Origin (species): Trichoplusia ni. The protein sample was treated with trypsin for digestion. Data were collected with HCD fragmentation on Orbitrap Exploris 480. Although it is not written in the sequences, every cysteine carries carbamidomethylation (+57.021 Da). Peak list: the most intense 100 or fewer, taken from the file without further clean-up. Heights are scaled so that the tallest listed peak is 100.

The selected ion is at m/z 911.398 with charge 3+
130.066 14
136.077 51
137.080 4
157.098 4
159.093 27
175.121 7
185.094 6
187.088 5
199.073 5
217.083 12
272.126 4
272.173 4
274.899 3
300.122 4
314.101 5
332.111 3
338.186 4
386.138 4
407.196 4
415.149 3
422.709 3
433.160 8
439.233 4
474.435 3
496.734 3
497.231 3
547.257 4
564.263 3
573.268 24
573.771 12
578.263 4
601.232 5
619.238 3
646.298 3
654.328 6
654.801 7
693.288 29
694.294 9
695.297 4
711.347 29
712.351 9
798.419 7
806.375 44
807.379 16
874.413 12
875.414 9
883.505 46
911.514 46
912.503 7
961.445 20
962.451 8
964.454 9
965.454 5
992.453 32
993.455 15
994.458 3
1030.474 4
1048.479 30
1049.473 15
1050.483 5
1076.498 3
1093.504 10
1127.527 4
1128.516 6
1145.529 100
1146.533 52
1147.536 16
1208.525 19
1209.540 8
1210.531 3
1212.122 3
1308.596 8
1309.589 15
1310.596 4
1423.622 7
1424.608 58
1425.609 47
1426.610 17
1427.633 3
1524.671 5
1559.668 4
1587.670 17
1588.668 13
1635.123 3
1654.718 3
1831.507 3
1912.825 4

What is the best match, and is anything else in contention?
RYEEDLWTDTDYPSSYGSQTYR
Confidence: almost certain

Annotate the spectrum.
  136.077 immonium Y
  137.080 immonium Y M+1
  157.098 PS-CO internal
  159.093 immonium W
  175.121 y1
  185.094 PS internal
  199.073 TD-H2O internal
  217.083 TD internal
  272.126 PSS internal
  314.101 DTD-H2O internal
  332.111 DTD internal
  338.186 y2
  433.160 TDTD internal
  439.233 y3
  496.734 b7++
  547.257 b8++
  564.263 y10-H2O++
  573.268 y10++
  573.771 y10++ M+1
  578.263 b4
  654.328 y5
  654.801 y11++
  693.288 b5
  694.294 b5 M+1
  695.297 b5 M+2
  711.347 y6
  712.351 y6 M+1
  806.375 b6
  807.379 b6 M+1
  874.413 y7
  875.414 y7 M+1
  961.445 y8
  962.451 y8 M+1
  964.454 a7
  965.454 a7 M+1
  992.453 b7
  993.455 b7 M+1
  994.458 b7 M+2
  1030.474 y9-H2O
  1048.479 y9
  1093.504 b8
  1127.527 y10-H2O
  1128.516 y10-NH3
  1145.529 y10
  1146.533 y10 M+1
  1147.536 y10 M+2
  1208.525 b9
  1308.596 y11
  1309.589 b10
  1310.596 b10 M+1
  1423.622 y12
  1424.608 b11
  1425.609 b11 M+1
  1426.610 b11 M+2
  1524.671 y13
  1559.668 a12
  1587.670 b12
  1588.668 b12 M+1

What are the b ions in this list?
b4, b5, b6, b7, b8, b9, b10, b11 and b12.

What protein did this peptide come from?
La-related protein 1-like (LOC113508673, A0A7E5X2W4), residues 881 to 902.